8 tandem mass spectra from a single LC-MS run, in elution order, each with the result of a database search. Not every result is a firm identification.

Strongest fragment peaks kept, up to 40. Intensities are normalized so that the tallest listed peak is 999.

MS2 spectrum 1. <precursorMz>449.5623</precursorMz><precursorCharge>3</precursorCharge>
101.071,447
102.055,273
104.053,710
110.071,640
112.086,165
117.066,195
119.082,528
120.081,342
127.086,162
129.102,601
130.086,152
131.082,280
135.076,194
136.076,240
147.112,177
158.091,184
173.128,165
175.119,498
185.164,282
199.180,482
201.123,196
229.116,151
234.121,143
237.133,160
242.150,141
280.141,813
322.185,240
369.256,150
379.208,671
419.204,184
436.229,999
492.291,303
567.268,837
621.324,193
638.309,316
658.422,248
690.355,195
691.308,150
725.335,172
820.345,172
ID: AAHVLESAMNFR as its M+1 isotope [99%]
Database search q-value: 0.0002
Protein's organism: Pseudoramibacter alactolyticus
Measured neutral mass: 1345.665 Da (M+1 peak)
Ion assignments:
m/z 102.06: imm. E
m/z 104.05: imm. M
m/z 110.07: imm. H
m/z 112.09: imm. R-NH3
m/z 120.08: imm. F
m/z 158.09: y1-NH3
m/z 175.12: y1
m/z 237.13: int(HV)
m/z 280.14: b3
m/z 322.19: y2
m/z 379.21: b4
m/z 419.20: y3-NH3
m/z 436.23: y3
m/z 492.29: b5
m/z 567.27: y4
m/z 621.32: b6
m/z 638.31: y5
m/z 690.36: b7-H2O
m/z 725.34: y6

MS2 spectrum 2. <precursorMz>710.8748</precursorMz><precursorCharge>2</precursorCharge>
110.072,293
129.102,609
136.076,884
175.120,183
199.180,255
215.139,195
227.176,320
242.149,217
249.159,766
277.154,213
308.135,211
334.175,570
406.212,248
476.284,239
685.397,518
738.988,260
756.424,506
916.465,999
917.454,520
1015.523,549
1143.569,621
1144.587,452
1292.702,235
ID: YLGAVC(cam)AGPSVLGR as its M+1 isotope [99%]
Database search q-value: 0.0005
Protein's organism: Pseudoramibacter alactolyticus
Measured neutral mass: 1419.735 Da (M+1 peak)
Ion assignments:
m/z 136.08: imm. Y
m/z 175.12: y1
m/z 242.15: int(LGA)
m/z 249.16: a2
m/z 277.15: b2
m/z 334.18: b3
m/z 685.40: y7
m/z 916.47: y9
m/z 1015.52: y10

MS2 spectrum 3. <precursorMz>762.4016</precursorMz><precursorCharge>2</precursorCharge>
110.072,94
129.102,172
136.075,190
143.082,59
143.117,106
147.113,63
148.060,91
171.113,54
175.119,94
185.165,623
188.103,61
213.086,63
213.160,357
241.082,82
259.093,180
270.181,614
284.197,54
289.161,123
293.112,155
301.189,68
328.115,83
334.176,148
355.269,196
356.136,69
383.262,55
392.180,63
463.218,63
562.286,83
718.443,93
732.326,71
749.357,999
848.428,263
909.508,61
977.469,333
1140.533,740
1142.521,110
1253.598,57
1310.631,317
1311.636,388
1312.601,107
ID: VIGIYEVPAYENR as its M+1 isotope [99%]
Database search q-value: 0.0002
Protein's organism: Pseudoramibacter alactolyticus
Measured neutral mass: 1522.789 Da (M+1 peak)
Ion assignments:
m/z 136.08: imm. Y
m/z 143.12: int(IG-CO)
m/z 171.11: int(IG)
m/z 175.12: y1
m/z 185.17: a2
m/z 213.16: b2
m/z 270.18: b3
m/z 284.20: int(IGI)
m/z 289.16: y2
m/z 293.11: int(YE)
m/z 334.18: int(GIY)
m/z 355.27: a4
m/z 383.26: b4
m/z 392.18: int(YEV)
m/z 463.22: int(GIYE)
m/z 732.33: y6-NH3
m/z 749.36: y6
m/z 848.43: y7
m/z 977.47: y8
m/z 1140.53: y9
m/z 1310.63: y11
m/z 1311.64: y11 M+1

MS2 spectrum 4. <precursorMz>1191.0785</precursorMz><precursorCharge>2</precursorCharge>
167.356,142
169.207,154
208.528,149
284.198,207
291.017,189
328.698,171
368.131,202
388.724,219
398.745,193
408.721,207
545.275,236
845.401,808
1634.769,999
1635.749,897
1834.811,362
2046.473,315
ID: IIGVYEAPAYQC(cam)GIPEDVTER as its M+1 isotope [60%]; another sequence or form [40%]
Measured neutral mass: 2380.142 Da (M+1 peak)
Ion assignments:
m/z 284.20: b3
m/z 845.40: y7
m/z 1634.77: y14
m/z 1834.81: y16

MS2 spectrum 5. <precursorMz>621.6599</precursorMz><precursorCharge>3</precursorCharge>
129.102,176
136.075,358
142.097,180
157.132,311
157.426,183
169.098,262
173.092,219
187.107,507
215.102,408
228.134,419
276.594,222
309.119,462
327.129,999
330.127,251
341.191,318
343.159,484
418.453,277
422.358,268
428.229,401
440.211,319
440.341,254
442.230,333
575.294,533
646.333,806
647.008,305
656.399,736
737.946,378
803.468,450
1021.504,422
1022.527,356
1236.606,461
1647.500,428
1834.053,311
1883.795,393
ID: VDVQALDVDFLAFSGHK as its M+2 isotope [90%]
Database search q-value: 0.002
Protein's organism: Pseudoramibacter alactolyticus
Measured neutral mass: 1861.958 Da (M+2 peak)
Ion assignments:
m/z 129.10: y1-H2O
m/z 187.11: a2
m/z 215.10: b2
m/z 341.19: y3
m/z 343.16: int(DVQ)
m/z 428.23: y4
m/z 442.23: b4
m/z 575.29: y5
m/z 646.33: y6
m/z 1021.50: y9

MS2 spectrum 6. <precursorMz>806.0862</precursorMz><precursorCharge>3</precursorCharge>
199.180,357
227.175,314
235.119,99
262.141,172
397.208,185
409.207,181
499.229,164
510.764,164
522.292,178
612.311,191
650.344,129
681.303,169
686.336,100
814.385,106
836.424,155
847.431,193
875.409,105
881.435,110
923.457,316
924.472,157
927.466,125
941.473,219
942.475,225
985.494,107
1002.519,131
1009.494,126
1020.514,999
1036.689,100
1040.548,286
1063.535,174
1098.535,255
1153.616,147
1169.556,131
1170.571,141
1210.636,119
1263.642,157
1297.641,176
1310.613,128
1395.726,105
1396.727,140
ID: LIVFEHDSVLGNAPSWQLFDK as its M+1 isotope [99%]
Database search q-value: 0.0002
Protein's organism: Pseudoramibacter alactolyticus
Measured neutral mass: 2415.237 Da (M+1 peak)
Ion assignments:
m/z 199.18: a2
m/z 227.18: b2
m/z 262.14: y2
m/z 409.21: y3
m/z 499.23: int(PSWQ)
m/z 510.76: y8++
m/z 522.29: y4
m/z 612.31: int(PSWQL)
m/z 650.34: y5
m/z 836.42: y6
m/z 923.46: y7
m/z 941.47: b8
m/z 942.48: b8 M+1
m/z 1002.52: y8-H2O
m/z 1020.51: y8
m/z 1040.55: b9
m/z 1153.62: b10
m/z 1210.64: b11
m/z 1395.73: b13
m/z 1396.73: b13 M+1

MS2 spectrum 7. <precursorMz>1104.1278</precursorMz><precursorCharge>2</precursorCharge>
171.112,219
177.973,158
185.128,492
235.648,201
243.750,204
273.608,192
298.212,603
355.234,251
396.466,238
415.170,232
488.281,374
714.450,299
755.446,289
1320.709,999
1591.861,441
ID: IALLGFGTIGTGVYELINLNK as its M+1 isotope [90%]
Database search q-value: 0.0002
Protein's organism: Pseudoramibacter alactolyticus
Measured neutral mass: 2206.241 Da (M+1 peak)
Ion assignments:
m/z 171.11: int(LG)
m/z 185.13: b2
m/z 298.21: b3
m/z 355.23: int(ALLG)
m/z 488.28: y4
m/z 714.45: y6
m/z 755.45: b8-H2O
m/z 1320.71: y12
m/z 1591.86: y15

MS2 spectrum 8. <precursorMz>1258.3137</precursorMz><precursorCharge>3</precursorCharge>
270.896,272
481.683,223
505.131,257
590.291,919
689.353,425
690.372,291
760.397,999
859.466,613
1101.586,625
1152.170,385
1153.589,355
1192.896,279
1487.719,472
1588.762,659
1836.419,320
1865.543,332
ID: VQIVDC(cam)PIVEGAFTGVVQASLTEDAAEIVAVSEQAR as its M+1 isotope [60%]; another sequence or form [40%]
Measured neutral mass: 3771.919 Da (M+1 peak)
Ion assignments:
m/z 590.29: y5
m/z 689.35: y6
m/z 760.40: y7
m/z 859.47: y8
m/z 1101.59: y10
m/z 1153.59: b10
m/z 1487.72: y14
m/z 1588.76: y15

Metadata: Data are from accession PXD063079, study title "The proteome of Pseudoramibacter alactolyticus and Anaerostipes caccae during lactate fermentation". The study's record names Anaerostipes caccae and Pseudoramibacter alactolyticus. Sample details: material: cells; time: mid-exponential phase. enzyme=trypsin. The instrument in this experiment was Q Exactive; ions were fragmented by HCD.